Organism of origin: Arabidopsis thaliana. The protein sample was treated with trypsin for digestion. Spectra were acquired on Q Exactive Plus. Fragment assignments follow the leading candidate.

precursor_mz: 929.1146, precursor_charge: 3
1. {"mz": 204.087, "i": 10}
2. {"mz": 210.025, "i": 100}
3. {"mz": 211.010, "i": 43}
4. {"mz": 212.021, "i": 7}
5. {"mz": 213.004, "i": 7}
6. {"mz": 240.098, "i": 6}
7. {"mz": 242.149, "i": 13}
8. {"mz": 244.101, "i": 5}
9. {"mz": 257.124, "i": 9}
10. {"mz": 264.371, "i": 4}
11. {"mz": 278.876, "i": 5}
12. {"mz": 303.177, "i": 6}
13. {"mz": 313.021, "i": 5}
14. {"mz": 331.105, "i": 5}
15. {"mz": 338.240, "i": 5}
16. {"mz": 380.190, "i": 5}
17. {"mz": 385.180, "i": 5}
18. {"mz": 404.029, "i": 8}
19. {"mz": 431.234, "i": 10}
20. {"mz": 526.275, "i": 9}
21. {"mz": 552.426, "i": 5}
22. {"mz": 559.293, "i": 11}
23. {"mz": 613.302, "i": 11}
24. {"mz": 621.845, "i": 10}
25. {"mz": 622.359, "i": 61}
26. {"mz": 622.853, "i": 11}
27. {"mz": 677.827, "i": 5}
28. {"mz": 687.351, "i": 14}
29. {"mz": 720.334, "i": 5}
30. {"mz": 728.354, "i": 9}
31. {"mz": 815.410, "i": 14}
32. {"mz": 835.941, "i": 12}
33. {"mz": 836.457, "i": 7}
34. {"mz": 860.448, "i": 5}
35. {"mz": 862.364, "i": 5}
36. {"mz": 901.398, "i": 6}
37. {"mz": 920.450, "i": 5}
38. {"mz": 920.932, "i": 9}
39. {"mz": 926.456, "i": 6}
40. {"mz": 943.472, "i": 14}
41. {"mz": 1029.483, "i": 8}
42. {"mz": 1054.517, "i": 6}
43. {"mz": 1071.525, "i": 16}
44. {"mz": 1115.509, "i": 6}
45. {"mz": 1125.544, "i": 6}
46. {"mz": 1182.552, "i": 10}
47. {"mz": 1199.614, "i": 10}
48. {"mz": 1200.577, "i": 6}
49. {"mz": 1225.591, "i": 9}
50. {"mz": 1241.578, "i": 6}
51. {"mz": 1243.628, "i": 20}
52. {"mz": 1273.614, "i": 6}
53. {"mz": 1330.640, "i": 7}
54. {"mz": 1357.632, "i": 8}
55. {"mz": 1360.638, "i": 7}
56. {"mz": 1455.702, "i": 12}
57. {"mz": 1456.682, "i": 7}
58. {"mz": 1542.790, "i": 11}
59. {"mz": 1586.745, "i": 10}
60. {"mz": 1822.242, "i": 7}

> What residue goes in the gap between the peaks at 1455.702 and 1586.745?
Gap of 131.043 observed, consistent with residue mass 131.040 for methionine (M).

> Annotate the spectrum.
y2 +QR 303.177, y3 +Q 431.234, y4 +Q 559.293, y5 +Q 687.351, y6 +Q 815.410, y7 +Q 943.472, y8 +Q 1071.525, y10 +MQ 1330.640, b2 +LQ 242.149, b5 +QQD 613.302, b8 +MRE 1029.483, b10 +PV 1225.591, b12 +MV 1455.702, b12^2+ 728.354, b13 +M 1586.745, y7-17 926.456, y9-17 1182.552, internal-QQQ 385.180

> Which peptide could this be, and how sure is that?
LQQQDMREPVMVMQQQQQQQQR
Confidence: 99%

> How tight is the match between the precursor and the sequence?
The m/z calculates to 929.1145, so the error is +0.1 ppm.

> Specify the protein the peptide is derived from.
(thale cress) hypothetical protein (At5g12120, A0A178U7T2), residues 385 to 406; it is shared, with other genes numbering 1.

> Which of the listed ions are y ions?
y2, y3, y4, y5, y6, y7, y8 and y10.